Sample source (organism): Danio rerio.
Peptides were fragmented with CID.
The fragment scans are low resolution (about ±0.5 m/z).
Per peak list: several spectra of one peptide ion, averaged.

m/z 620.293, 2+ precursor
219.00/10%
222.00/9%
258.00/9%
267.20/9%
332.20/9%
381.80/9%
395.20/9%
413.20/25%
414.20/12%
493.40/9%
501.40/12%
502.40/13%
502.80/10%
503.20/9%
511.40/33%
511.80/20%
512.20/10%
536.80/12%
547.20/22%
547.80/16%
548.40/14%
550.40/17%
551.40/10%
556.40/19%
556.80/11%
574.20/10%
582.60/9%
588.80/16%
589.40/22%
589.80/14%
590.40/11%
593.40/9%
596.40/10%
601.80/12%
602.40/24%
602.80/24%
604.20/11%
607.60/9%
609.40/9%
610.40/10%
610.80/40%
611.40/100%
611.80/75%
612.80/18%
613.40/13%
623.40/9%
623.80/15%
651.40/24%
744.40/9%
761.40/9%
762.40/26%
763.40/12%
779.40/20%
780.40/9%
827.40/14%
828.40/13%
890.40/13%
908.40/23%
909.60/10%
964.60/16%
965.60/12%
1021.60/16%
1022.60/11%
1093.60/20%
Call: SMLEQTHHEK (99%)
Modified residues: none
Intensity explained: 37%
Bond coverage: 8 of 9
Order not shown by the fragments: S1-M2
Peaks accounted for: parent-H2O²⁺ 611.40; y8²⁺ 511.40; y3 413.20; y5 651.40; y7 908.40; b5 589.40; b9 1093.60; y6 779.40; y4 550.40; b8 964.60; y8 1021.60; b7 827.40; b8 isotope 965.60; y8 isotope 1022.60; b2 219.00; y7 isotope 909.60; y6 isotope 780.40; b3 332.20